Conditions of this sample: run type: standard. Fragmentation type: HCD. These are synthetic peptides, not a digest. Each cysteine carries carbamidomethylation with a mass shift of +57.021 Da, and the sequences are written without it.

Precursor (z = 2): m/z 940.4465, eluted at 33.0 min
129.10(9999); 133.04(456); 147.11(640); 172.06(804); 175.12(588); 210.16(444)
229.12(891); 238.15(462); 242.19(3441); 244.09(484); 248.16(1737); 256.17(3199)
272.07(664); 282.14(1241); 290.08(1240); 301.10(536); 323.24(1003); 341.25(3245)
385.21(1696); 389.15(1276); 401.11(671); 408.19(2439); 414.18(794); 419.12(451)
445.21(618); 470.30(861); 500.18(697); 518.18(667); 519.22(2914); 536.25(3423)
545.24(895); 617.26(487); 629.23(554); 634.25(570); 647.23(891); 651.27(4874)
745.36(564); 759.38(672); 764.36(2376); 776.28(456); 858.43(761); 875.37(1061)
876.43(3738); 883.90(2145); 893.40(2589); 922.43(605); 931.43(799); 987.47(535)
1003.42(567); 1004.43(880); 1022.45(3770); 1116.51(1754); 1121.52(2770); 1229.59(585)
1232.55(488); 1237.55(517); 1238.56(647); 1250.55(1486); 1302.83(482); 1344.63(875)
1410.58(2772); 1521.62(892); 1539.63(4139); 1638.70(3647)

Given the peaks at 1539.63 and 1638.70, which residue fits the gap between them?
That is a gap of 99.07, so it matches valine (V) (residue mass 99.07).

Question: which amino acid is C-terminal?
Lysine, written K.

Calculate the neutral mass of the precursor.
1878.878 Da, calculated as (m/z − 1.00728) × 2.

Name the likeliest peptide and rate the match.
IKVECEVEEIDQCTK
Estimated confidence: high

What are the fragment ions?
y(1) +K at 147.11, y(2) +T at 248.16, y(3) +C at 408.19, y(4) +Q at 536.25, y(5) +D at 651.27, y(6) +I at 764.36, y(7) +E at 893.40, y(8) +E at 1022.45, y(9) +V at 1121.52, y(10) +E at 1250.55, y(11) +C at 1410.58, y(12) +E at 1539.63, y(13) +V at 1638.70, y(14) 2+ +K at 883.90, b(2) +IK at 242.19, b(3) +V at 341.25, b(4) +E at 470.30, b(6) +CE at 759.38, b(7) +V at 858.43, b(8) +E at 987.47, b(9) +E at 1116.51, b(10) +I at 1229.59, b(11) +D at 1344.63, y(1)-H2O at 129.10, y(4)-NH3 at 519.22, y(5)-NH3 at 634.25, y(8)-H2O at 1004.43, y(10)-H2O at 1232.55, y(10)-NH3 2+ at 617.26, y(12)-H2O at 1521.62, y(14)-NH3 2+ at 875.37, b(3)-H2O at 323.24, prec-H2O 2+ at 931.43, internal VE at 229.12, internal DQ at 244.09, internal EC-H2O at 272.07, internal EC at 290.08, internal VEC at 389.15, internal ECE-H2O at 401.11, internal ECE at 419.12, Imm-C(cam) at 133.04